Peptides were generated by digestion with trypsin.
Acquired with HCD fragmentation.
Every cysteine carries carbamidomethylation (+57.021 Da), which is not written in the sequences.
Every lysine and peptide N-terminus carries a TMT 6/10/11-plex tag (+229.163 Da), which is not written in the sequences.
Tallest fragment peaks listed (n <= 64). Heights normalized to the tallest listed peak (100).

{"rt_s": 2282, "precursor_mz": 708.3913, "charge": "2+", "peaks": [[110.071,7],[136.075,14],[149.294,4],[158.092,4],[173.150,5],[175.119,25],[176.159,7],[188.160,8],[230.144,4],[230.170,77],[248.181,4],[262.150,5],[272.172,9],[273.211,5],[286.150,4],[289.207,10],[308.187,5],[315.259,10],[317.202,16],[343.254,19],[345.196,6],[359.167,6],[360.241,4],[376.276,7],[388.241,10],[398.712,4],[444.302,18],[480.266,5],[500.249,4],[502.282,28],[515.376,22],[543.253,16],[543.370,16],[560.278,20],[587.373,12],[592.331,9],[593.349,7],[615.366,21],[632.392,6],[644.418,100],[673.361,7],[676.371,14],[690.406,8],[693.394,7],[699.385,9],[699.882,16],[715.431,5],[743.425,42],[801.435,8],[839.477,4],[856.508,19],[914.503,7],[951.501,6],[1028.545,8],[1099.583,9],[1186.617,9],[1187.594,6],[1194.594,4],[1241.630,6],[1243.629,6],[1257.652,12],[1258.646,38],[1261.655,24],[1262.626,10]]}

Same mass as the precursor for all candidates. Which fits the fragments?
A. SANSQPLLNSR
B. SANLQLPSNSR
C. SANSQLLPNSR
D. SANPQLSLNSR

Answer: B

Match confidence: 99%
Annotated peaks: 158.092 y1-NH3, 175.119 y1, 230.170 whole tag, 262.150 y2, 289.207 a1, 317.202 b1, 359.167 y3-NH3, 360.241 a2, 388.241 b2, 502.282 b3, 543.253 y5-NH3, 560.278 y5, 587.373 a4, 615.366 b4, 673.361 y6, 699.385 parent-H2O^2+, 699.882 parent-NH3^2+, 715.431 a5, 743.425 b5, 839.477 b6-NH3, 856.508 b6, 914.503 y8, 1028.545 y9, 1099.583 y10